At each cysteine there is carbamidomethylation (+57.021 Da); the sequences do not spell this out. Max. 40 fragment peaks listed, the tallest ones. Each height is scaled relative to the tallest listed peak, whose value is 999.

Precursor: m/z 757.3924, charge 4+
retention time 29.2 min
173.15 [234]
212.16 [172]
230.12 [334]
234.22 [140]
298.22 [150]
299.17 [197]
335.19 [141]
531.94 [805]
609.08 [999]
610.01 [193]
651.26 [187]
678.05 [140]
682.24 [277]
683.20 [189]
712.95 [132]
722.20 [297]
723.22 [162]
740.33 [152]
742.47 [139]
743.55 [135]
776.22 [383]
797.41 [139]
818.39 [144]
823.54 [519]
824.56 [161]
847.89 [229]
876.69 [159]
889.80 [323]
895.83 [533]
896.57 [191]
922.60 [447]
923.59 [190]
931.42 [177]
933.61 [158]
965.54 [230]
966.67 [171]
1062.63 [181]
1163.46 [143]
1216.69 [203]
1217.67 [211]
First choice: AASLGSSQPSRPHVGEAATATKVTASSAATSK [90%]
Molecular formula: C125H212N40O47
Cleavages seen: 9 of 31
Stretches of unproven order: A1-S3, G5-Q8, P9-K22, S26-A29, S31-K32
Annotated peaks:
173.15 [234] [none]
212.16 [172] [b3-H2O]
230.12 [334] [b3]
234.22 [140] [y2]
298.22 [150] [none]
299.17 [197] [none]
335.19 [141] [y3]
531.94 [805] [none]
609.08 [999] [none]
610.01 [193] [none]
651.26 [187] [y7]
678.05 [140] [none]
682.24 [277] [none]
683.20 [189] [none]
712.95 [132] [none]
722.20 [297] [y8]
723.22 [162] [y8 isotope]
740.33 [152] [none]
742.47 [139] [none]
743.55 [135] [none]
776.22 [383] [y24+++]
797.41 [139] [none]
818.39 [144] [none]
823.54 [519] [y9]
824.56 [161] [y9 isotope]
847.89 [229] [none]
876.69 [159] [none]
889.80 [323] [none]
895.83 [533] [y28+++]
896.57 [191] [none]
922.60 [447] [y10]
923.59 [190] [y10 isotope]
931.42 [177] [none]
933.61 [158] [none]
965.54 [230] [none]
966.67 [171] [none]
1062.63 [181] [none]
1163.46 [143] [y24++]
1216.69 [203] [none]
1217.67 [211] [none]

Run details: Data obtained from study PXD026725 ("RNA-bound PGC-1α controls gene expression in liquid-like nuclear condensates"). Origin (species): Mus musculus. The peptides come from proteins digested with trypsin. MS2 resolution: low (0.5 m/z tolerance).